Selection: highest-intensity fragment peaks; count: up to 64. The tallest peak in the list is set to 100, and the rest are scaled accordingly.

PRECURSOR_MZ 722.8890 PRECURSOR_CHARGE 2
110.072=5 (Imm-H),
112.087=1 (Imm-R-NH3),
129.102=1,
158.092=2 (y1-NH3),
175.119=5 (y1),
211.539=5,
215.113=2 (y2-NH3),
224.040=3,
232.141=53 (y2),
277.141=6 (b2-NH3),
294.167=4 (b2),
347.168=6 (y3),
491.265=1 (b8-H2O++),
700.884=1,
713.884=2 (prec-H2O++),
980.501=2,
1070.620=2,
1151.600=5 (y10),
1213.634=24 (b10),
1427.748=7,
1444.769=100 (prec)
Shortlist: {"HRLQYVTTVN[+0.9840]GR": "75%", "none of these": "25%"}

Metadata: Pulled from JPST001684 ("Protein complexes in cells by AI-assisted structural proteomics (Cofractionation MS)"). Biological source: Bacillus subtilis subsp. subtilis str. 168. Enzymatic digestion was performed using trypsin. Analysis was carried out on Q Exactive.